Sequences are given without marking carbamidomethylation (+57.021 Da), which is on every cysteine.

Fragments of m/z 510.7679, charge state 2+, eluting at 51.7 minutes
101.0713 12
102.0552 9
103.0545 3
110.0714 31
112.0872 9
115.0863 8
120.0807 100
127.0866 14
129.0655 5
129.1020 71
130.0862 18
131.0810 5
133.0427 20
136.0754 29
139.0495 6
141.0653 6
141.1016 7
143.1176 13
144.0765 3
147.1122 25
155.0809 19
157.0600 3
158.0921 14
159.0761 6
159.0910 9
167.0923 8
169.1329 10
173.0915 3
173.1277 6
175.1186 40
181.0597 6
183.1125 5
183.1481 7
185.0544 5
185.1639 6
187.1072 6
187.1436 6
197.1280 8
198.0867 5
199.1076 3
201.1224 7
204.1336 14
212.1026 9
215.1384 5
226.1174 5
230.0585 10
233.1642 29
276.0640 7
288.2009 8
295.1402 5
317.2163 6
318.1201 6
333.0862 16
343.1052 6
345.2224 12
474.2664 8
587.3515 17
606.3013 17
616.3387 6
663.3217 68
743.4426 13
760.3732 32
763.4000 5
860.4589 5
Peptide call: FLPGGTLCR, high, 98%
PTMs: only the fixed ones
Calculated mass: 1019.5222 Da
Bond coverage: 4 of 8
From protein: Disintegrin and metalloproteinase domain-containing protein 9 (ADAM9, Q13443)
Location: 466-474
Organism: Homo sapiens
Neutral mass: 1019.521 Da
Peak annotations:
101.0713 12 n/a
102.0552 9 n/a
103.0545 3 n/a
110.0714 31 n/a
112.0872 9 imm(R-NH3)
115.0863 8 n/a
120.0807 100 imm(F)
127.0866 14 n/a
129.0655 5 n/a
129.1020 71 n/a
130.0862 18 n/a
131.0810 5 n/a
133.0427 20 imm(C(cam))
136.0754 29 n/a
139.0495 6 n/a
141.0653 6 n/a
141.1016 7 n/a
143.1176 13 n/a
144.0765 3 n/a
147.1122 25 n/a
155.0809 19 n/a
157.0600 3 n/a
158.0921 14 y(1)-NH3
159.0761 6 n/a
159.0910 9 n/a
167.0923 8 n/a
169.1329 10 n/a
173.0915 3 n/a
173.1277 6 n/a
175.1186 40 y(1)
181.0597 6 n/a
183.1125 5 n/a
183.1481 7 n/a
185.0544 5 n/a
185.1639 6 n/a
187.1072 6 n/a
187.1436 6 n/a
197.1280 8 n/a
198.0867 5 n/a
199.1076 3 n/a
201.1224 7 n/a
204.1336 14 n/a
212.1026 9 internal PGG
215.1384 5 n/a
226.1174 5 n/a
230.0585 10 n/a
233.1642 29 a(2)
276.0640 7 n/a
288.2009 8 n/a
295.1402 5 y(5)-NH3++
317.2163 6 n/a
318.1201 6 y(2)-NH3
333.0862 16 n/a
343.1052 6 n/a
345.2224 12 n/a
474.2664 8 n/a
587.3515 17 n/a
606.3013 17 y(5)
616.3387 6 n/a
663.3217 68 y(6)
743.4426 13 n/a
760.3732 32 y(7)
763.4000 5 n/a
860.4589 5 n/a

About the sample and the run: Taxon: Homo sapiens. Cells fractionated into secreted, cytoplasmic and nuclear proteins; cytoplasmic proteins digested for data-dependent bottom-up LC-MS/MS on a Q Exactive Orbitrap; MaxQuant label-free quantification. Experimental condition: strain: HUVEC (primary human umbilical vein endothelial cells); material: endothelial cells; extract: cytoplasmic protein fraction; treatment: untreated control; method: Q Exactive, data-dependent acquisition, label-free. The peptides result from digestion with trypsin. Frag. method: HCD.